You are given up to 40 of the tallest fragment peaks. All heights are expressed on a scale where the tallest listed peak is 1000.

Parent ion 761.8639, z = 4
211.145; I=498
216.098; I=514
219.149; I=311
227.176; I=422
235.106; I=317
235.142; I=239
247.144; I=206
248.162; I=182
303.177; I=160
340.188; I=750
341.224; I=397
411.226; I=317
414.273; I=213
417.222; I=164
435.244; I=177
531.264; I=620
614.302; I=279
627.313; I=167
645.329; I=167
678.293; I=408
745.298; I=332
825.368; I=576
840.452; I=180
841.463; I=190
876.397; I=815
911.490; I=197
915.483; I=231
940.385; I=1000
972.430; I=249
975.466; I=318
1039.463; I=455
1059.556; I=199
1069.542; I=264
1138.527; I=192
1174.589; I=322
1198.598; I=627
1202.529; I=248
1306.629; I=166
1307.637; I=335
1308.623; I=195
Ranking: {"LLNIKNDEEEPLEASFYVDFM[Oxidation]NNQR": 0.99}
Molecular formula: C133H202N34O46S; Calculated monoisotopic mass: 3043.4233 Da; Error: +1.0 ppm; Bond coverage: 9 of 24; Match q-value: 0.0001; Residues whose order the peaks leave open: N3-E10, P11-F16, V18-D19, Q24-R25
Fragment assignments:
211.145; I=498 [unknown]
216.098; I=514 [unknown]
219.149; I=311 [unknown]
227.176; I=422 [b2]
235.106; I=317 [unknown]
235.142; I=239 [unknown]
247.144; I=206 [unknown]
248.162; I=182 [unknown]
303.177; I=160 [y2]
340.188; I=750 [internal EPL]
341.224; I=397 [unknown]
411.226; I=317 [internal PLEA]
414.273; I=213 [unknown]
417.222; I=164 [y3]
435.244; I=177 [unknown]
531.264; I=620 [y4]
614.302; I=279 [y5-CH4SO]
627.313; I=167 [unknown]
645.329; I=167 [internal PLEASF]
678.293; I=408 [y5]
745.298; I=332 [unknown]
825.368; I=576 [y6]
840.452; I=180 [unknown]
841.463; I=190 [unknown]
876.397; I=815 [y7-CH4SO]
911.490; I=197 [unknown]
915.483; I=231 [unknown]
940.385; I=1000 [unknown]
972.430; I=249 [unknown]
975.466; I=318 [y8-CH4SO]
1039.463; I=455 [y8]
1059.556; I=199 [unknown]
1069.542; I=264 [unknown]
1138.527; I=192 [y9-CH4SO]
1174.589; I=322 [unknown]
1198.598; I=627 [b10]
1202.529; I=248 [y9]
1306.629; I=166 [unknown]
1307.637; I=335 [unknown]
1308.623; I=195 [unknown]

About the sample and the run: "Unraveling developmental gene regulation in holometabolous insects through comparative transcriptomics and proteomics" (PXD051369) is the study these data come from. Sample species: Bombyx mori. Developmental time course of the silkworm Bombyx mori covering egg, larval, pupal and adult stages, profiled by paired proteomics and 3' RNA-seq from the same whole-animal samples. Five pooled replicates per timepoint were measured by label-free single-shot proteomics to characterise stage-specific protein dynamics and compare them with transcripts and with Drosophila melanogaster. Sample conditions: material: whole animal; time: egg, freshly laid (white); stage: egg. Proteolysis was carried out with trypsin. Fragmentation by HCD; spectra measured on Orbitrap Exploris 480.